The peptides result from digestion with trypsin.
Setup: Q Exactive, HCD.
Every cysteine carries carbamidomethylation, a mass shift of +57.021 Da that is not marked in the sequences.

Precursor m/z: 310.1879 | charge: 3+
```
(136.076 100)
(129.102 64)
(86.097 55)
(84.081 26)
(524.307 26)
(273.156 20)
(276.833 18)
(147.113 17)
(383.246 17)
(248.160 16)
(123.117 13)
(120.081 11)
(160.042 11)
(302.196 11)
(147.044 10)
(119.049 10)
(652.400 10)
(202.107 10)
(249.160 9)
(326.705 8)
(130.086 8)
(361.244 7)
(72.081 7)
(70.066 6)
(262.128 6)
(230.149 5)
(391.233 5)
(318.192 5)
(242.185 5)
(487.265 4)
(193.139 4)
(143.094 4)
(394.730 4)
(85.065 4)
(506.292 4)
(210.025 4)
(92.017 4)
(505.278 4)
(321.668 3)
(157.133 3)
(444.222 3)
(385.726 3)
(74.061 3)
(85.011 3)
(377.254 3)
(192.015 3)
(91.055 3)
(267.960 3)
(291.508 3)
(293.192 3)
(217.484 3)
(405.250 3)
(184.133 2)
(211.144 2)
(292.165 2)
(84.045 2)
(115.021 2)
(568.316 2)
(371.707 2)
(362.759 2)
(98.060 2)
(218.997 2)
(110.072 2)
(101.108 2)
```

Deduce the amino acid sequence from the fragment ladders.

The 3+ precursor ion, m/z 310.1879, has neutral mass 927.542 Da.

Series: y; read from: C-terminus; start: water plus a proton (19.018):
y1 147.113: +128.095 = K
y2 248.160: +101.047 = T
y3 361.244: +113.084 = L/I
y4 524.307: +163.063 = Y
y5 652.400: +128.093 = K
Between the last y ion and the whole peptide (MH+): 276.15 = perhaps L/I + Y (order unknown)

b series, N-terminal end first, starting from the mass of a proton (1.007):
b? 405.250: +404.243 = residues left unassigned
b? 568.316: +163.066 = Y
Subtracting water and the last b ion from MH+: 342.22 = residues left unassigned

So far the sequence reads <276.15>KYLTK, with masses in place of the unread parts. Mass does not tell L from I, so L stands for either.

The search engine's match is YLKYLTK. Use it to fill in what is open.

YL weighs 276.147, for the gap of 276.15.
Whole peptide: calculated 927.543 Da, measured 927.542.

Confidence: very strong
Fragment assignments: {"Imm-Y": 136.076, "y1-H2O": 129.102, "Imm-L/I": 86.097, "Imm-K-NH3": 84.081, "y4": 524.307, "y1": 147.113, "y6^2+": 383.246, "y2": 248.160, "y5": 652.400, "a2": 249.160, "y5^2+": 326.705, "y1-NH3": 130.086, "y3": 361.244, "y2-H2O": 230.149, "y5-NH3^2+": 318.192, "internal-LK": 242.185, "y4-H2O": 506.292, "y1^2+": 74.061, "a3": 377.254, "b3": 405.250, "internal-KY": 292.165, "b4": 568.316, "Imm-K": 101.108}